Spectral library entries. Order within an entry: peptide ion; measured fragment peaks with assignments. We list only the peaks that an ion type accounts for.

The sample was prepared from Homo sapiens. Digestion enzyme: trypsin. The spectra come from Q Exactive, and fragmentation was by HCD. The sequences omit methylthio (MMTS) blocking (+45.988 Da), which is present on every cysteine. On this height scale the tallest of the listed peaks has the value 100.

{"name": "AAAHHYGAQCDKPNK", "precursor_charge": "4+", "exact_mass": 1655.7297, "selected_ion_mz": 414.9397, "mz": [115.087,129.102,130.086,136.076,143.081,147.113,235.142,261.156,341.182,346.161,354.664,358.208,431.185,481.882,486.303,505.557,529.237,529.573,601.333,653.784,750.325,861.367], "intensity": [45,100,16,33,24,17,8,9,7,9,7,36,7,11,12,10,10,12,10,15,20,15], "ann": ["a2","y1-18","y1-17","immonium Y","b2","y1","y4-17^2","y2","y3-17","internal AHH","b7^2","y3","y7-17^2","y12^3","y4","y13^3","y14^3","y14^3+i","y5","y11^2","y6","y7-17"]}
Confidence in the match: secure